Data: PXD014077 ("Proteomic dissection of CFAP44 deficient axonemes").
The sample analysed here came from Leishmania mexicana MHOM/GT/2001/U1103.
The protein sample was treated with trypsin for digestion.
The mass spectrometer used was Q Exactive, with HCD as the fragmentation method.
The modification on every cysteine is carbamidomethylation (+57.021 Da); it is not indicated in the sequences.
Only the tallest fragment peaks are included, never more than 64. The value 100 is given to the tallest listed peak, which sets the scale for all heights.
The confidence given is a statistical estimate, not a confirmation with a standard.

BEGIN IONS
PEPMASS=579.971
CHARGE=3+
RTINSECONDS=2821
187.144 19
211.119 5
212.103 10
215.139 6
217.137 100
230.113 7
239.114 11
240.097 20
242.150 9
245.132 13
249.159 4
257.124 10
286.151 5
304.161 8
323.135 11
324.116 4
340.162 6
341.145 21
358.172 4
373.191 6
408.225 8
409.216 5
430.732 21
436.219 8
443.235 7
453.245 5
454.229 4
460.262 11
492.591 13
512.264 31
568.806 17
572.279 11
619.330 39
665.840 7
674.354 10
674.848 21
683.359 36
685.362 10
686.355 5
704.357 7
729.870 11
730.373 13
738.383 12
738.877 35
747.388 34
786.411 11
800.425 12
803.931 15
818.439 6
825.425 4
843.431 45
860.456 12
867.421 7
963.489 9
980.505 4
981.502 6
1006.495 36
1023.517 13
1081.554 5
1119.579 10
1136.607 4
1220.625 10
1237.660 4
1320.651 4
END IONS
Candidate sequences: {"MLQQTLYGTLERER": "confident, 99%"}
Modifications: none
Elemental formula: C74H124N22O24S
Monoisotopic mass: 1736.8880 Da
Matched intensity: 75%
Bonds covered: 9 of 13
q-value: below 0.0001
From protein: Uncharacterized protein (LMXM_32_0110, E9B3I8)
Residues: 325-338
Neutral mass: 1736.891 Da
Order taken from the database: G8-E11, E13-R14
Fragment matches: 304.161: y2 +ER, 460.262: y3 +R, 860.456: y7, 430.732: y7++, 1023.517: y8 +Y, 512.264: y8++, 1136.607: y9 +L, 568.806: y9++, 1237.660: y10 +T, 619.330: y10++, 683.359: y11++ +Q, 747.388: y12++ +Q, 803.931: y13++ +L, 245.132: b2 +ML, 373.191: b3 +Q, 286.151: y2-H2O, 443.235: y3-NH3, 572.279: y4-NH3, 685.362: y5-NH3, 786.411: y6-NH3, 843.431: y7-NH3, 1006.495: y8-NH3, 1119.579: y9-NH3, 1220.625: y10-NH3, 674.354: y11-H2O++, 674.848: y11-NH3++, 738.383: y12-H2O++, 738.877: y12-NH3++, 217.137: a2, 187.144: internal-TL-CO, 212.103: internal-QT-H2O, 215.139: internal-TL, 230.113: internal-QT, 242.150: internal-LQ, 257.124: internal-QQ, 340.162: internal-QQT-H2O, 358.172: internal-QQT